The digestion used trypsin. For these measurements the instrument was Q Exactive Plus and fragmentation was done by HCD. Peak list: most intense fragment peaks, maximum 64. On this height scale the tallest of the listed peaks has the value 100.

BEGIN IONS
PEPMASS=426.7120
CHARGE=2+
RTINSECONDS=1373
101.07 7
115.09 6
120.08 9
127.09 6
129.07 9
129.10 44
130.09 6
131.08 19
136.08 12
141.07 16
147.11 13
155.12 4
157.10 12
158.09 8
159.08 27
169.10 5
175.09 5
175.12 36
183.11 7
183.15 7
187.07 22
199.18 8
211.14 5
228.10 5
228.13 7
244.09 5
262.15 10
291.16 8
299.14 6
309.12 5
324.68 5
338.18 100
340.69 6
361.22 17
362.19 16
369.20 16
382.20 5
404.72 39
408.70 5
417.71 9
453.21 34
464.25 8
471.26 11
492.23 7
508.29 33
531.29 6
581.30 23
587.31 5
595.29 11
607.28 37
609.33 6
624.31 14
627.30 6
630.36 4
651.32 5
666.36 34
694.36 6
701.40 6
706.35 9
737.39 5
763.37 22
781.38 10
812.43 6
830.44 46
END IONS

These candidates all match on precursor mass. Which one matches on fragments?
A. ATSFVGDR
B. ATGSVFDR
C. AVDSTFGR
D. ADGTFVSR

D, peptide ADGTFVSR.

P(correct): 90%
Ion assignments: imm. F = 120.08 | y1-17 = 158.09 | a2 = 159.08 | y1 = 175.12 | b2 = 187.07 | b3 = 244.09 | y2 = 262.15 | y6-18^2 = 324.68 | y3 = 361.22 | parent-18^2 = 417.71 | y4 = 508.29 | y5 = 609.33 | y6 = 666.36 | y7-18 = 763.37 | y7 = 781.38